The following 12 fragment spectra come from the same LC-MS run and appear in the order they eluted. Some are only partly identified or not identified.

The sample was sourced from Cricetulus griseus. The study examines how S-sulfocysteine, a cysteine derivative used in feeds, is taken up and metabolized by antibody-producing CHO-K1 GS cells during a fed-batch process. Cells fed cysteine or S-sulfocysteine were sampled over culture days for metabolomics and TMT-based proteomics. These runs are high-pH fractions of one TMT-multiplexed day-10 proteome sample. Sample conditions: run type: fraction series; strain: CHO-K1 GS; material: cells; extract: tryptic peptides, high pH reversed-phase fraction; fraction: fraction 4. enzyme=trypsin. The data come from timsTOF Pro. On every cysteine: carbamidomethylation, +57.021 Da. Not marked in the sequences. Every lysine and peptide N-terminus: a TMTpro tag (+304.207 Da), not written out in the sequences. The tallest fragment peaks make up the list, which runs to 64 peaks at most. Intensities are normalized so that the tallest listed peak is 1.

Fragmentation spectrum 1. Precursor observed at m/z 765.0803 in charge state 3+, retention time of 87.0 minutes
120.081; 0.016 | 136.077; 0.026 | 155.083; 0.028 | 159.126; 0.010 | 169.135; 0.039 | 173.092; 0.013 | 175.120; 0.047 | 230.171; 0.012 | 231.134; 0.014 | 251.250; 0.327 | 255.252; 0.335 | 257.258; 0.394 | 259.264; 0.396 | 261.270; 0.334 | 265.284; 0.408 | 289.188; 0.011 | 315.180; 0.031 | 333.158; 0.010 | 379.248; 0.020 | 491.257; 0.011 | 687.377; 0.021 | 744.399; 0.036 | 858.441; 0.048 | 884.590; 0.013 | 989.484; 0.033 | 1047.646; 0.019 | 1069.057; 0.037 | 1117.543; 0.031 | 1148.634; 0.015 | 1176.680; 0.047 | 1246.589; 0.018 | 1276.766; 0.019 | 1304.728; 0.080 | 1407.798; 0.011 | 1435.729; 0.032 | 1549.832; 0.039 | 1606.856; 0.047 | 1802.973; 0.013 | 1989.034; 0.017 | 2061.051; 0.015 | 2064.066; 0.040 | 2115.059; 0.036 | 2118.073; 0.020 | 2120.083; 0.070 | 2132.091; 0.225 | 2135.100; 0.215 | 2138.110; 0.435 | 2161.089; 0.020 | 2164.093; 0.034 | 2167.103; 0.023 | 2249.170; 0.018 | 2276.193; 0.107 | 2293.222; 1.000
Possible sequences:
1. KFYEQMNGPVTAGSR: very likely, 90%
Formula: C89[13C]14H163N23[15N]4O29S; Precursor error: +0.4 ppm; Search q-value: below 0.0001; Stretches of unproven order: K1-F2, P9-V10, T11-S14
What each peak is:
- y1, 175.120
- y5, 491.257
- y7, 687.377
- y8, 744.399
- y9, 858.441
- y10, 989.484
- y11, 1117.543
- y12, 1246.589
- b2, 884.590
- b3, 1047.646
- b4, 1176.680
- b7, 1549.832
- b8, 1606.856
- b10, 1802.973
- prec, 2293.222
- immonium F, 120.081
- immonium Y, 136.077

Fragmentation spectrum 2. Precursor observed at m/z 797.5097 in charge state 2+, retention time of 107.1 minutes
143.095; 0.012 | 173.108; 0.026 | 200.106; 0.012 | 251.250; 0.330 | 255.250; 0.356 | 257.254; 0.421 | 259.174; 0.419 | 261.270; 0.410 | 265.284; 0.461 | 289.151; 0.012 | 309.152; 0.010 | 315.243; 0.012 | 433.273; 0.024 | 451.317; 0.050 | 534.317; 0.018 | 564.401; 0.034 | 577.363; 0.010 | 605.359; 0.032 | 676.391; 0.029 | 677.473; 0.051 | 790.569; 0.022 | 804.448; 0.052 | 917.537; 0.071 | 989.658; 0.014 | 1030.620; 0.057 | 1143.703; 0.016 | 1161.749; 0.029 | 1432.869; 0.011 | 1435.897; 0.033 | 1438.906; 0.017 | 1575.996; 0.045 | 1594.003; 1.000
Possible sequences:
1. QTAAQLILK: very likely, 90%
Formula: C60[13C]14H130N14[15N]4O19; Precursor error: -3.9 ppm; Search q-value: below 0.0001; Stretches of unproven order: none
What each peak is:
- y1, 451.317
- y2, 564.401
- y4, 790.569
- y6, 989.658
- y8, 1161.749
- b1, 433.273
- b2, 534.317
- b3, 605.359
- b4, 676.391
- b5, 804.448
- b6, 917.537
- b7, 1030.620
- b8, 1143.703
- a3, 577.363
- prec, 1594.003

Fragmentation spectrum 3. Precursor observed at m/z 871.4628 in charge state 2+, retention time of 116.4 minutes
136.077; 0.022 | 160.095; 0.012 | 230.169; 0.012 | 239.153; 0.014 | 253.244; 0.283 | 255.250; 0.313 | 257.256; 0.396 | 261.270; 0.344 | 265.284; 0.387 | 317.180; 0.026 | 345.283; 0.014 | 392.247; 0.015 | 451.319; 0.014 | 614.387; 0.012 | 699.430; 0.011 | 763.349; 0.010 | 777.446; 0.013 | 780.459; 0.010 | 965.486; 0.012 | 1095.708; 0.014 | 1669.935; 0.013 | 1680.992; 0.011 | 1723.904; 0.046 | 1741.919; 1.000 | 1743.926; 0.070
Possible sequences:
1. SWSWNYYK: very likely, 90%
Formula: C72[13C]14H118N14[15N]4O20; Precursor error: -0.6 ppm; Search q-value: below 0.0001; Stretches of unproven order: W2-N5
What each peak is:
- y1, 451.319
- y2, 614.387
- y3, 777.446
- b1, 392.247
- b5, 965.486
- prec, 1741.919
- immonium Y, 136.077

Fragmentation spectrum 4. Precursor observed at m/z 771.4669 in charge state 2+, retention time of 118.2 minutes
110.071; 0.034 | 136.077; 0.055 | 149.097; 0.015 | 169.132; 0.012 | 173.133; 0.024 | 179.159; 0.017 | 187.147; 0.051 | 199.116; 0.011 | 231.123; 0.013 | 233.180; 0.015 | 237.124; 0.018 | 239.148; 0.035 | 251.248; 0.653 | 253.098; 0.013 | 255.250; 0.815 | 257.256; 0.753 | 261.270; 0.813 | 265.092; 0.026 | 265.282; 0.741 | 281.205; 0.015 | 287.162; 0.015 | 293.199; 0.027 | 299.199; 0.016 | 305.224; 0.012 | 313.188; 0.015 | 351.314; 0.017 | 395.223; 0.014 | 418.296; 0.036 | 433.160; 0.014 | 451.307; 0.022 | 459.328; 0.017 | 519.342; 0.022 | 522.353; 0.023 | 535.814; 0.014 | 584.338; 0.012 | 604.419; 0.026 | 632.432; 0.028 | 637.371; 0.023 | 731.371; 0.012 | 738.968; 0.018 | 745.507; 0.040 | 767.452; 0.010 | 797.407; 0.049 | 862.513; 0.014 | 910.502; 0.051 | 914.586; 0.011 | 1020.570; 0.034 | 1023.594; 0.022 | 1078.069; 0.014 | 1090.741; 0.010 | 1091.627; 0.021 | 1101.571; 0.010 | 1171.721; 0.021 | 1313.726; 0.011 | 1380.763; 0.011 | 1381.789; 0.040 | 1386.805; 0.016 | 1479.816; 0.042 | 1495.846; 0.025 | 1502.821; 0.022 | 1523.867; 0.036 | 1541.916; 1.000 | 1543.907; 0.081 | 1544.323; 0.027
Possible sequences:
1. LTLLCDAK: very likely, 90%
Formula: C56[13C]14H122N12[15N]4O19S; Precursor error: +3.1 ppm; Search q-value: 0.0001; Stretches of unproven order: C5-D6
What each peak is:
- y2, 522.353
- y4, 797.407
- y5, 910.502
- y6, 1023.594
- b1, 418.296
- b2, 519.342
- b3, 632.432
- b4, 745.507
- b6, 1020.570
- b7, 1091.627
- prec, 1541.916

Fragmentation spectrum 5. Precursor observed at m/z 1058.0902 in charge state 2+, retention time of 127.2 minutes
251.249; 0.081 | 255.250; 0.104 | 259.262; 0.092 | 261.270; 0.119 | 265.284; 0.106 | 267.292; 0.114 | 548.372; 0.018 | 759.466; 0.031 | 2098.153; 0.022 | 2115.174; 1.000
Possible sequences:
1. YLNIFGESQPNPK: toss-up, 60%
What each peak is:
- y2, 548.372
- y4, 759.466
- prec, 2115.174

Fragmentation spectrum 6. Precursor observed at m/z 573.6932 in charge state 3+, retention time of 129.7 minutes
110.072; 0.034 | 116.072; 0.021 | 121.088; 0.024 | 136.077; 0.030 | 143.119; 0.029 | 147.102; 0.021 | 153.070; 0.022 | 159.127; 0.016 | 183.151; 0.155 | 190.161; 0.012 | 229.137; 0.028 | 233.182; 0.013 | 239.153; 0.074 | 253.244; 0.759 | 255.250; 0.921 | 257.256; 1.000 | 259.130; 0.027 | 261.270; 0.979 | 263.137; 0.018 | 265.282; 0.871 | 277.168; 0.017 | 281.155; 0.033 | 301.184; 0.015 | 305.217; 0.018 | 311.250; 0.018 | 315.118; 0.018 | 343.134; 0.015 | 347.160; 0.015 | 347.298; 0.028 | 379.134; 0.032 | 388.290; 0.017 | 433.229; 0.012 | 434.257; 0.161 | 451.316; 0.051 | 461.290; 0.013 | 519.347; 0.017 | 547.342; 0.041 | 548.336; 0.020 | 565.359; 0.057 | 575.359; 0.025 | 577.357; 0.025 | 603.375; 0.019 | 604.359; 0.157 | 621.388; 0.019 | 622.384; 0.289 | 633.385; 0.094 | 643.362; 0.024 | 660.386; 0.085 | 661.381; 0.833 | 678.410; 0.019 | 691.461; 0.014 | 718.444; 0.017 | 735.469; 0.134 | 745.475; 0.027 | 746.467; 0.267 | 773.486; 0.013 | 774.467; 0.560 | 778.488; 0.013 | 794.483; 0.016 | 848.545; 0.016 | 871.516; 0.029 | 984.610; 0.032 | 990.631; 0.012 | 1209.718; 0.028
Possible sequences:
1. ELGGIPIIGNK: near certain, 99%
Formula: C66[13C]14H137N15[15N]4O21; Precursor error: -0.6 ppm; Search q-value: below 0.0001; Stretches of unproven order: none
What each peak is:
- y1, 451.316
- y2, 565.359
- y3, 622.384
- y4, 735.469
- y5, 848.545
- b1, 434.257
- b2, 547.342
- b3, 604.359
- b4, 661.381
- b5, 774.467
- b6, 871.516
- b7, 984.610
- y2-NH3, 548.336
- y4-NH3, 718.444
- b4-H2O, 643.362
- a2, 519.347
- a4, 633.385
- a5, 746.467

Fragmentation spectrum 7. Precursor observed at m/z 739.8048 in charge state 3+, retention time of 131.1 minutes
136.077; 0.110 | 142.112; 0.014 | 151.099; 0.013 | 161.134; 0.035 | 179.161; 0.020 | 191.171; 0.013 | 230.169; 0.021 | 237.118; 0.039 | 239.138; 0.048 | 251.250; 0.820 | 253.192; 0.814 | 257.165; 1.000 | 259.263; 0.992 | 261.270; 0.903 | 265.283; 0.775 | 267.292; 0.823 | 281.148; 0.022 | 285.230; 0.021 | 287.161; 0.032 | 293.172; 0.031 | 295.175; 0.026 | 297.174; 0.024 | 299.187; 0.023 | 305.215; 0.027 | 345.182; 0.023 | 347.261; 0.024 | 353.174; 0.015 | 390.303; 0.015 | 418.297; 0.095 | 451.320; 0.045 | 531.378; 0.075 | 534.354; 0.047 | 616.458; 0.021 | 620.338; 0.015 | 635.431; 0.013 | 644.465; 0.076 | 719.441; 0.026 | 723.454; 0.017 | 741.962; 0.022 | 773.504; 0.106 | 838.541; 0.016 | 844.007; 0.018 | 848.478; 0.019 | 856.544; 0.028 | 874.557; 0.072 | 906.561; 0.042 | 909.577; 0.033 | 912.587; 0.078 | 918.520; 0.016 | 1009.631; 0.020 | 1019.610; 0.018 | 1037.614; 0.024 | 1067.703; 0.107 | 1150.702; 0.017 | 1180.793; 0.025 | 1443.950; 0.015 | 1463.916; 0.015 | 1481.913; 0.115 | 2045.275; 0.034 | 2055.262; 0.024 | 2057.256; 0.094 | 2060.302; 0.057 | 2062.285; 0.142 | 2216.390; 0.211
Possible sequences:
1. LLLETYLPSKK: very likely, 90%
Formula: C86[13C]21H180N16[15N]6O26; Precursor error: -1.8 ppm; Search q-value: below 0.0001; Protein: Nucleolar protein 56 (Nop56, G3H451); Position in protein: 78-88; Taxon: Cricetulus griseus; Stretches of unproven order: P8-K10
What each peak is:
- y1, 451.320
- y4, 1067.703
- y4 2+, 534.354
- y5, 1180.793
- y9 2+, 844.007
- b1, 418.297
- b2, 531.378
- b3, 644.465
- b4, 773.504
- b5, 874.557
- b6, 1037.614
- b7, 1150.702
- b5-H2O, 856.544
- b6-H2O, 1019.610
- a1, 390.303
- immonium Y, 136.077
- whole tag, 305.215

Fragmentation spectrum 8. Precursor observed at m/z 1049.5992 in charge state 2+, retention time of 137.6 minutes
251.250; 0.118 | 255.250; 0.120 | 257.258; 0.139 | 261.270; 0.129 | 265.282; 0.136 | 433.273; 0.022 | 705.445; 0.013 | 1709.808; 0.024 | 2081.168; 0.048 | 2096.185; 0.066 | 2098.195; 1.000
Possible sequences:
1. QPNVIYSWIQNK: toss-up, 60%
What each peak is:
- b1, 433.273
- prec, 2098.195

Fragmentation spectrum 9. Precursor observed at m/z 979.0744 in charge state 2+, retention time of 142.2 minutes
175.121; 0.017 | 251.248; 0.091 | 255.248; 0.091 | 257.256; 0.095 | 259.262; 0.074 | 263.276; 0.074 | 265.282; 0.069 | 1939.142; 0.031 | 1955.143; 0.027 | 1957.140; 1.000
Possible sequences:
1. SLEQNIQLPAALLSR: toss-up, 60%
What each peak is:
- y1, 175.121
- prec, 1957.140

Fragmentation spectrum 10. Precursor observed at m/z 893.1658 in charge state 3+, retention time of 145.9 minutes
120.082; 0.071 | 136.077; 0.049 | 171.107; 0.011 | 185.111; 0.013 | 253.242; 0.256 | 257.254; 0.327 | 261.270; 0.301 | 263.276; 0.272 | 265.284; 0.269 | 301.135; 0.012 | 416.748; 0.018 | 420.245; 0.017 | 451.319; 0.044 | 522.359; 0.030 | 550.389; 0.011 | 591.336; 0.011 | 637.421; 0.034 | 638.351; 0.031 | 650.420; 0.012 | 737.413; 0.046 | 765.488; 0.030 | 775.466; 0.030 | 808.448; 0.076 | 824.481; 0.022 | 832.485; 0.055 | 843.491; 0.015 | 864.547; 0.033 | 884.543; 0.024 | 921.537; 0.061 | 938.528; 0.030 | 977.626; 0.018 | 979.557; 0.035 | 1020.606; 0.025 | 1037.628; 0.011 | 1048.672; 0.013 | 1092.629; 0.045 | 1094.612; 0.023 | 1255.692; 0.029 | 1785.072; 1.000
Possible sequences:
1. GQTALGFLYASGLGVNSSQAK: very likely, 90%
Formula: C107[13C]14H195N27[15N]4O36; Precursor error: +0.9 ppm; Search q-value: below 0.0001; Protein: Protein sel-1 homolog 1 (Sel1l, G3HA80); Position in protein: 257-277; Taxon: Cricetulus griseus; Stretches of unproven order: G1-T3, A4-L5, A10-L13, G14-V15
What each peak is:
- y1, 451.319
- y2, 522.359
- y3, 650.420
- y5, 824.481
- y6, 938.528
- y8, 1094.612
- b3, 591.336
- b5, 775.466
- b6, 832.485
- b7, 979.557
- b8, 1092.629
- b9, 1255.692
- immonium F, 120.082
- immonium Y, 136.077
Probably co-isolated: DAFVAIVQSVK (2+), giving y2 550.389, y3 637.421, b3 638.351, b4 737.413, b5 808.448, y5 864.547, b6 921.537, y6 977.626, b7 1020.606, y7 1048.672

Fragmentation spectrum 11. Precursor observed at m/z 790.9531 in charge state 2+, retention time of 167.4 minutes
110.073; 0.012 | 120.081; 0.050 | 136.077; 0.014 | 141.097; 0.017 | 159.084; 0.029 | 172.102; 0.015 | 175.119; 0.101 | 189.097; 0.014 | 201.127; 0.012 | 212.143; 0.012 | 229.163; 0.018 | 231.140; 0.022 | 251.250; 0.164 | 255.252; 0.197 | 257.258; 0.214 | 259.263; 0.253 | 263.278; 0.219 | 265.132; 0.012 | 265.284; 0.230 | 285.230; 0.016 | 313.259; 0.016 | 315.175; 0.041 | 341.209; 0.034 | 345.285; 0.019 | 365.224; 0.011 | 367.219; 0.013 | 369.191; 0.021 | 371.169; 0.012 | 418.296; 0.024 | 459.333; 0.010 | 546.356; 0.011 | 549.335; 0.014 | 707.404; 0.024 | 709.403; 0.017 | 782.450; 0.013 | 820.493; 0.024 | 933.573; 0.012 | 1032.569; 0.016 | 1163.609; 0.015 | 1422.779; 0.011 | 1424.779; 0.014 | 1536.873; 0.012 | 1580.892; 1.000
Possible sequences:
1. LMSALLSGLTDR: very likely, 90%
Formula: C62[13C]7H122N16[15N]2O21S; Precursor error: -0.7 ppm; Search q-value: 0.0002; Protein: Proteasome adapter and scaffold protein ECM29 (Ecpas, A0A9J7JAL6); Position in protein: 1401-1412; Taxon: Cricetulus griseus; Stretches of unproven order: S3-A4, S7-D11
What each peak is:
- y1, 175.119
- y10, 1032.569
- y11, 1163.609
- b1, 418.296
- b2, 549.335
- b4, 707.404
- b5, 820.493
- b6, 933.573
- prec-NH3 2+, 782.450
- prec, 1580.892

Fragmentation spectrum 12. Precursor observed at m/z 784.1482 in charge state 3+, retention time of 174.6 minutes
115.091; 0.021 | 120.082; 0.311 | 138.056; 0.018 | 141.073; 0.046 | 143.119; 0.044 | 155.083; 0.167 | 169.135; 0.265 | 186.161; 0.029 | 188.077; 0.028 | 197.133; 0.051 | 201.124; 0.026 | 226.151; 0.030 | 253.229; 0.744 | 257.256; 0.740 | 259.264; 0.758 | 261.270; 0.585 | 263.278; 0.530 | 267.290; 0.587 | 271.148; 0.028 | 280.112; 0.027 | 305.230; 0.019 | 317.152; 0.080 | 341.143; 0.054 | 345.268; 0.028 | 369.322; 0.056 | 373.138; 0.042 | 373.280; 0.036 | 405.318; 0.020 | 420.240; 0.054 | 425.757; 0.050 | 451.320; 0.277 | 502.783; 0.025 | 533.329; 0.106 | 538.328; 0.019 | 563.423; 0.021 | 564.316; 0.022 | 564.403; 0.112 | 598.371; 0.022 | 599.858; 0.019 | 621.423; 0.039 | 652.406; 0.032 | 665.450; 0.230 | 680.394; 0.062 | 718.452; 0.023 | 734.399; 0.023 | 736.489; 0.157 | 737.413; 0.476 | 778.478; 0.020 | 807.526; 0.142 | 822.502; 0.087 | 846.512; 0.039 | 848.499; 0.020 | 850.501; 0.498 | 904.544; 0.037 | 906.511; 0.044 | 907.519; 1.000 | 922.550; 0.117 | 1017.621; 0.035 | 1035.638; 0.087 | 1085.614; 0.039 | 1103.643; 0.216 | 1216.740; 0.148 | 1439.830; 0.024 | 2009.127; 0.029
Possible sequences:
1. DIFGLGPVLVLDAATLK: near certain, 99%
Formula: C98[13C]14H186N20[15N]4O29; Precursor error: +2.5 ppm; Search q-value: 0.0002; Stretches of unproven order: P7-V8
What each peak is:
- y1, 451.320
- y2, 564.403
- y3, 665.450
- y4, 736.489
- y5, 807.526
- y6, 922.550
- y7, 1035.638
- b1, 420.240
- b2, 533.329
- b3, 680.394
- b4, 737.413
- b5, 850.501
- b6, 907.519
- b8, 1103.643
- b9, 1216.740
- y6-H2O, 904.544
- y7-H2O, 1017.621
- a3, 652.406
- a5, 822.502
- prec-NH3 3+, 778.478
- int. GP, 155.083
- immonium F, 120.082